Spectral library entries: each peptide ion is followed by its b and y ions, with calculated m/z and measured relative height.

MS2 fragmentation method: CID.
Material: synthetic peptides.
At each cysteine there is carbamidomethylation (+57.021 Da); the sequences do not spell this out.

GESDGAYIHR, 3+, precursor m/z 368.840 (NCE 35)
187.0713:15 b2
274.1034:1 b3
294.6663:2 y4(2+)
312.1779:2 y2
330.1848:1 y5(2+)
358.6956:7 y6(2+)
416.2090:7 y7(2+)
425.2619:1 y3
459.7250:100 y8(2+)

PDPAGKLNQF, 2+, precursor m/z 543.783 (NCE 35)
166.0863:1 y1
213.0870:19 b2
294.1448:2 y2
310.1397:1 b3
381.1768:5 b4
408.1878:1 y3
438.1983:100 b5
461.2431:7 b9(2+)
495.2562:5 y9(2+)
521.2719:5 y4
566.2933:4 b6
649.3668:1 y5
679.3774:2 b7
706.3882:7 y6
777.4254:3 y7
793.4203:2 b8
874.4781:57 y8
921.4789:1 b9
989.5051:2 y9

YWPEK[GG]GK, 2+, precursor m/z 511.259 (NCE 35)
336.6874:5 y5(2+)
350.1499:52 b2
429.7271:3 y6(2+)
446.2722:2 y3
575.3148:1 y4
672.3675:100 y5

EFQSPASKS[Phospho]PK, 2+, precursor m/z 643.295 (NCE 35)
244.1656:59 y2
277.1183:9 b2
397.6940:11 y7(2+)
405.1768:13 b3
411.1639:16 y3
438.2165:3 b8(2+)
441.2101:14 y8(2+)
492.2089:13 b4
505.2393:12 y9(2+)
521.7157:5 b9(2+)
539.2589:10 y4
570.2421:17 b10(2+)
578.7736:46 y10(2+)
589.2617:8 b5
626.2909:29 y5
660.2988:6 b6
697.3280:23 y6
747.3308:7 b7
794.3808:100 y7
875.4258:28 b8
881.4128:62 y8
1042.4241:9 b9
1139.4769:3 b10
1156.5398:2 y10

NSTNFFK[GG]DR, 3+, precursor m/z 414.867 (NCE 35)
175.1190:12 y1
202.0822:17 b2
266.6455:27 y3(2+)
290.1459:28 y2
303.1299:2 b3
340.1797:33 y4(2+)
413.7140:2 y5(2+)
470.7354:18 y6(2+)
477.2274:2 b7(2+)
521.2593:100 y7(2+)
532.2838:55 y3
534.7409:4 b8(2+)
564.2413:74 b5
679.3522:6 y4
711.3097:2 b6
826.4206:2 y5

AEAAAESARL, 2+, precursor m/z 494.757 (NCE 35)
201.0870:32 b2
272.1241:28 b3
288.2030:14 y2
323.6796:1 y6(2+)
343.1612:32 b4
359.2401:19 y3
394.7167:18 y8(2+)
414.1983:34 b5
429.2092:100 b9(2+)
446.2722:40 y4
459.2380:2 y9(2+)
543.2409:26 b6
575.3148:64 y5
630.2729:14 b7
646.3519:67 y6
701.3101:8 b8
717.3890:33 y7
788.4261:69 y8
857.4112:16 b9